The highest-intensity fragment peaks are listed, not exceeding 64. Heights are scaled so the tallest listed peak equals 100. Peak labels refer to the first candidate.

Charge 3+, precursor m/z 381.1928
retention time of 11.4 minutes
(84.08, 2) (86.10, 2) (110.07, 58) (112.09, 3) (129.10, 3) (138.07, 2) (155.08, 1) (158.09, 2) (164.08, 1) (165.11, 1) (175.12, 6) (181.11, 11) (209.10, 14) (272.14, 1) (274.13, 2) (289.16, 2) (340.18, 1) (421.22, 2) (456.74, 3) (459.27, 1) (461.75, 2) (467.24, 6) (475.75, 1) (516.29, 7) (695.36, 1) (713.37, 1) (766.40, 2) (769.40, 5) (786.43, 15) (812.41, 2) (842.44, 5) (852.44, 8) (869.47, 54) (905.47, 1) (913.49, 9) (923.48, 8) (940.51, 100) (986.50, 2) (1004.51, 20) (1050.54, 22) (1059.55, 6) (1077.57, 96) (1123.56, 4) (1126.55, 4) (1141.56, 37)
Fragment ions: 175.12 = y1 | 289.16 = y2 | 459.27 = y4 | 516.29 = y5 | 786.43 = y8 | 467.24 = y9++ | 1004.51 = y10 | 209.10 = b2 | 158.09 = y1-NH3 | 272.14 = y2-NH3 | 769.40 = y8-NH3 | 869.47 = y9-CH4SO | 940.51 = y10-CH4SO | 181.11 = a2 | 86.10 = imm. L/I | 110.07 = imm. H | 112.09 = imm. R-NH3
Assignment: HAM(ox)GGRGGINR
Est. probability: 99%
Next best: none in contention
PTMs: oxidation on M3
Formula: C44H76N20O14S
Theoretical neutral mass: 1140.5571 Da
Share of listed intensity explained: 57%
Bond coverage: 7 of 10
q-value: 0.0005
Source protein: Nucleoprotein TPR (TPR, P12270)
Protein positions: 2349-2359
Protein's organism: Homo sapiens
Neutral mass: 1140.557 Da

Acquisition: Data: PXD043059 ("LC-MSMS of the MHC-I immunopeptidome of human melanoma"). Origin (species): Homo sapiens. Sample details: extract: MHC class I immunoprecipitated peptides. Enzyme field: none; sample not digested. Analysis was carried out on orbitrap.